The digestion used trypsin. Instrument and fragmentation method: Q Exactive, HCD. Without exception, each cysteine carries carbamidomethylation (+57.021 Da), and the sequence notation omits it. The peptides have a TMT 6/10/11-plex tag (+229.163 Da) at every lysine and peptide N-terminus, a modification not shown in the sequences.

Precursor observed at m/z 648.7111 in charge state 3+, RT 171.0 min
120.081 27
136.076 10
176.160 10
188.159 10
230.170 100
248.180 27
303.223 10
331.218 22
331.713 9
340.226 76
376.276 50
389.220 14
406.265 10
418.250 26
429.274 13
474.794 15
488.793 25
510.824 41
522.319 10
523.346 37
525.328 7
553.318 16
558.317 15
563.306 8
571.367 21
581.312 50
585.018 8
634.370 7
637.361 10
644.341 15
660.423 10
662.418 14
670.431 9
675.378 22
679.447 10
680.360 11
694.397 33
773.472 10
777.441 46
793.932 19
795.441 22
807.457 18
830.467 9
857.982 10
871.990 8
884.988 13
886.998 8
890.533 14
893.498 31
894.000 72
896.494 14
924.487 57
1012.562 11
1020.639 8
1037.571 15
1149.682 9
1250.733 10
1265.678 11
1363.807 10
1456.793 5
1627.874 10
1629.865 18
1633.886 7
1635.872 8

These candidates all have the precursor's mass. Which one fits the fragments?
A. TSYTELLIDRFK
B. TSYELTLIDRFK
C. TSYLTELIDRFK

Option C: TSYLTELIDRFK. Count the b and y ions that match: 14 for A, 14 for B and 18 for C.

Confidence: 99%
Identified fragments:
ion	m/z
y1	376.276
y2	523.346
y3	679.447
y3(2+)	340.226
y6	1020.639
y6(2+)	510.824
y7	1149.682
y8	1250.733
y9	1363.807
y11(2+)	807.457
b1	331.218
b2	418.250
b3	581.312
b4	694.397
b5	795.441
b6	924.487
b7	1037.571
b9	1265.678
y3-NH3	662.418
y3-NH3(2+)	331.713
y5-NH3	890.533
b3-H2O	563.306
b5-H2O	777.441
a1	303.223
a3	553.318
a6	896.494
imm(F)	120.081
imm(Y)	136.076
cleaved tag	230.170